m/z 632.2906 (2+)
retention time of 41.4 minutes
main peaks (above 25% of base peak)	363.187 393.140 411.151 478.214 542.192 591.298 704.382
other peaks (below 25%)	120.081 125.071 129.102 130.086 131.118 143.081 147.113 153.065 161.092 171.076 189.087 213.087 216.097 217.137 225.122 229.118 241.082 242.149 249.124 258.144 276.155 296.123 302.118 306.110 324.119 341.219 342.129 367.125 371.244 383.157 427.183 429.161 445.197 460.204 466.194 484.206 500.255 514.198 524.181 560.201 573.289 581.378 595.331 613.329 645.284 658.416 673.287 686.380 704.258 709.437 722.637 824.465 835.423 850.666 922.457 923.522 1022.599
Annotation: 129.10 is y1-H2O | 130.09 is y1-NH3 | 147.11 is y1 | 161.09 is internal TS-CO | 171.08 is internal TS-H2O | 189.09 is internal TS | 213.09 is a2 | 229.12 is internal LD | 241.08 is b2 | 258.14 is y2-H2O | 276.16 is y2 | 324.12 is b3-H2O | 342.13 is b3 | 363.19 is y3 | 411.15 is b4-H2O | 429.16 is b4 | 460.20 is y4-H2O | 478.21 is y4 | 542.19 is b5-H2O | 560.20 is b5 | 573.29 is y5-H2O | 591.30 is y5 | 673.29 is b6 | 704.38 is y6 | 835.42 is y7 | 922.46 is y8
Candidates:
  (-17.03)-QETSMILDSEK (0.99)
Molecular formula: C52H86N12O22S; Theoretical neutral mass: 1262.5700 Da; Mass error: -2.7 ppm; Cleavages seen: 9 of 10; From protein: Transport and Golgi organization protein 1 homolog (MIA3, Q5JRA6); Position in protein: 780-790; Protein's organism: Homo sapiens

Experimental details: The sample was sourced from Homo sapiens. Digestion was done with trypsin. The technique used to fragment the peptides was HCD.